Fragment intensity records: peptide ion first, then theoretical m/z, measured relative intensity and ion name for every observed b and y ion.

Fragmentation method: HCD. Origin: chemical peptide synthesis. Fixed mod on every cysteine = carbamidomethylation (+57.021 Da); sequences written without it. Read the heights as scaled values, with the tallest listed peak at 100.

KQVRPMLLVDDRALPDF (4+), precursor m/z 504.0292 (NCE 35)
166.086 100 y1
257.161 2 b2
281.113 8 y2
356.229 1 b3
370.715 5 b6++
378.166 14 y3
427.257 17 b7++
483.799 17 b8++
484.610 15 b12+++
508.289 21 b13+++
512.330 3 b4
533.334 4 b9++
545.984 34 b14+++
590.847 6 b10++
616.677 12 b16+++
637.343 1 y11++
648.361 2 b11++
718.388 2 y6
726.411 7 b12++
740.424 16 b6
761.930 13 b13++
818.472 12 b14++
853.508 12 b7
924.512 2 b16++
966.592 6 b8
1180.687 1 b10

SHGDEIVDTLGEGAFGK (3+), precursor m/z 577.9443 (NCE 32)
147.113 12 y1
204.134 24 y2
225.098 14 b2
351.203 23 y3
369.674 3 b7++
389.708 3 y8++
397.147 3 b4
422.240 4 y4
427.188 7 b8++
440.232 3 y9++
477.712 5 b9++
479.261 23 y5
526.189 34 b5
608.304 10 y6
639.273 71 b6
665.325 100 y7
738.342 27 b7
778.409 14 y8
853.369 23 b8
879.457 9 y9
954.416 14 b9
994.484 15 y10

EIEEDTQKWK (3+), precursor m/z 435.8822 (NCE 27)
147.113 18 y1
243.134 4 b2
295.176 3 y4++
333.192 21 y2
345.700 25 y5++
372.177 1 b3
403.214 38 y6++
461.287 12 y3
467.735 45 y7++
532.256 100 y8++
580.267 1 b9++
588.798 5 y9++
589.346 8 y4
690.393 10 y5
805.420 16 y6
934.463 3 y7
1063.505 1 y8

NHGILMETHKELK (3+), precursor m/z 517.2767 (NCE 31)
147.113 38 y1
252.109 100 b2
260.197 55 y2
309.131 17 b3
327.700 17 y5++
378.224 36 y6++
389.239 10 y3
398.195 1 b7++
422.215 24 b4
442.745 5 y7++
448.718 2 b8++
508.266 21 y8++
535.299 31 b5
564.808 30 y9++
581.295 12 b10++
621.350 10 y10++
645.817 37 b11++
649.860 89 y11++
654.393 20 y5
666.339 15 b6
702.359 11 b12++
718.390 5 y12++
755.441 20 y6
795.382 13 b7
884.484 18 y7
896.429 3 b8
1015.524 12 y8
1128.608 5 y9

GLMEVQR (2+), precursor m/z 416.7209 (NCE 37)
171.113 19 b2
175.119 70 y1
302.153 1 b3
303.178 21 y2
402.246 72 y3
531.289 97 y4
662.329 100 y5

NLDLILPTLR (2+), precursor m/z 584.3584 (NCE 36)
175.119 14 y1
228.134 62 b2
288.203 2 y2
343.161 46 b3
389.251 2 y3
456.245 13 b4
486.303 59 y4
569.329 2 b5
599.388 75 y5
712.472 69 y6
825.556 54 y7
940.583 100 y8
1053.667 1 y9

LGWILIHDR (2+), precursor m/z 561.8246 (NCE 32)
171.113 5 b2
175.119 18 y1
270.648 2 y4++
290.146 6 y2
327.190 4 y5++
357.192 50 b3
383.732 10 y6++
427.205 28 y3
470.276 14 b4
476.772 11 y7++
505.283 16 y8++
540.289 51 y4
583.360 5 b5
653.373 100 y5
696.444 1 b6
766.457 52 y6
833.503 1 b7
948.530 1 b8
952.536 7 y7
1009.558 16 y8

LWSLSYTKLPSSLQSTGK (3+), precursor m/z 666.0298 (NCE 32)
147.113 4 y1
204.134 7 y2
300.171 30 b2
305.182 6 y3
387.203 9 b3
392.214 12 y4
452.740 13 y9++
500.287 1 b4
509.282 2 y10++
520.273 7 y5
573.330 4 y11++
587.319 1 b5
623.854 4 y12++
633.357 4 y6
705.385 5 y13++
720.389 8 y7
748.901 15 y14++
805.443 9 y15++
807.421 11 y8
848.959 56 y16++
851.430 1 b7
904.473 100 y9
925.488 2 b17++
941.999 8 y17++
979.525 3 b8
1017.557 24 y10
1092.609 3 b9
1145.652 10 y11
1246.700 7 y12
1409.763 2 y13
1496.796 2 y14

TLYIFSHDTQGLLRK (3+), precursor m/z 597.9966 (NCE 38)
147.113 46 y1
215.139 100 b2
303.214 10 y2
378.202 10 b3
416.298 7 y3
534.301 58 y9++
577.817 25 y10++
586.404 21 y5
651.352 37 y11++
707.894 7 y12++
714.462 15 y6
725.387 9 b6
815.510 42 y7
930.537 49 y8
1067.596 18 y9
1154.628 16 y10

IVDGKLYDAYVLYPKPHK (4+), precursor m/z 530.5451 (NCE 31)
147.113 37 y1
213.160 38 b2
303.690 14 y5++
381.224 46 y3
382.222 9 y9+++
385.208 16 b4
385.221 16 y6++
441.763 9 y7++
491.298 10 y8++
569.793 8 b10++
572.829 10 y9++
578.991 9 y14+++
597.998 24 y15+++
606.372 100 y5
619.327 8 b11++
636.340 88 y16+++
665.861 12 y11++
669.363 45 y17+++
675.869 24 b12++
769.436 48 y6
803.935 19 y13++
882.520 38 y7
981.588 11 y8
1138.578 11 b10
1237.646 7 b11

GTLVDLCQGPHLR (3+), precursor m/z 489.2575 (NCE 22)
159.076 11 b2
175.119 2 y1
272.160 8 b3
288.203 1 y2
290.172 1 y5++
371.229 7 b4
434.216 12 y7++
486.256 2 b5
490.758 24 y8++
522.315 2 y4
548.272 100 y9++
579.336 4 y5
597.806 84 y10++
654.348 40 y11++
707.395 2 y6
867.425 2 y7